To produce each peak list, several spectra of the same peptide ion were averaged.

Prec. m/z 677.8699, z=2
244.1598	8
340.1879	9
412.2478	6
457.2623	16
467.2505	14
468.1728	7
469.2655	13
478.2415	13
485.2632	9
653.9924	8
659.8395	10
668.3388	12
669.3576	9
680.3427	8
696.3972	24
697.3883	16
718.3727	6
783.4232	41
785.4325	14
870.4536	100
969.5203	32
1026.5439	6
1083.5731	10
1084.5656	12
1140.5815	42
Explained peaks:
870.4536  y10
1140.5815  y14
783.4232  y9
969.5203  y11
696.3972  y8
457.2623  a6
467.2505  b6-H2O
469.2655  y5
1084.5656  y13 iso1
1083.5731  y13
485.2632  b6
340.1879  y8-NH3 2+
244.1598  y2
1026.5439  y12
412.2478  y4
Suggested sequence: TLGGGVSSGGLGPAPK
Probability correct: 99%
Mods: none; Molecular formula: C58H99N17O20; Calculated mass: 1353.7252 Da; Explained intensity: 77%; Cleavages seen: 10 of 15

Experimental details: Sample origin: Zea mays. The fragmentation method was CID.